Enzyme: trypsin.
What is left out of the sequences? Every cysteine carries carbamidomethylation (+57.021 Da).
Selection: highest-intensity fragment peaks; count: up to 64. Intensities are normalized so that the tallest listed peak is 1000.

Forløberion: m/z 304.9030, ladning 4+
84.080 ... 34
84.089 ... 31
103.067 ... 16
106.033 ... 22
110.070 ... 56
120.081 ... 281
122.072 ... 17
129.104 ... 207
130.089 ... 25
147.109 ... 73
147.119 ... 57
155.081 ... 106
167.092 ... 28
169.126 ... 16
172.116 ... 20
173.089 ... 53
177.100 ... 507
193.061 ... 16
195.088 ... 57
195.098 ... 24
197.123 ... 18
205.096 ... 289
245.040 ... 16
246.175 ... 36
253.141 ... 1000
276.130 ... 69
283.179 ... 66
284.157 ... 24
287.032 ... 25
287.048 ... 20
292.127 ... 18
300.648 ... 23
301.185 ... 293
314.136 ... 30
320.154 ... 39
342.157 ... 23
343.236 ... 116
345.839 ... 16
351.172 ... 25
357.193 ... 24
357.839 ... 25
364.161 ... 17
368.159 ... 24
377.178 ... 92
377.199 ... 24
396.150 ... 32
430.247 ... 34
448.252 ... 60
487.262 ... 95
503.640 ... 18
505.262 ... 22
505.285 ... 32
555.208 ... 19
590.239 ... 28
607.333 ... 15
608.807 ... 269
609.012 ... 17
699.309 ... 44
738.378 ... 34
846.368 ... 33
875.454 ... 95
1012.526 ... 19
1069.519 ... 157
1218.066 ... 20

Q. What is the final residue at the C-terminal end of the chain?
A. Lysine [K].

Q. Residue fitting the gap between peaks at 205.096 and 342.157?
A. Peak-to-peak difference 137.061; matches histidine (H), residue mass 137.059.

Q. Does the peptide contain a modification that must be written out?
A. No modifications to list.

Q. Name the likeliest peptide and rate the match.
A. FGHHGSNHPVK
Probability correct: 0.98

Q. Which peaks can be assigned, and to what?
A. 84.08: imm K-NH3; 110.07: imm H; 120.08: imm F; 129.10: y1-H2O; 177.10: a2; 205.10: b2; 292.13: b8^3; 300.65: parent-NH3^4; 342.16: b3; 343.24: y3; 738.38: y7; 875.45: y8; 1012.53: y9; 1069.52: y10

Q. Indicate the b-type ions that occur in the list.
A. b2, b3 and b8.

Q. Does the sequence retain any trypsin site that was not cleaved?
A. There are none.

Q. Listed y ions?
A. y3, y7, y8, y9 and y10.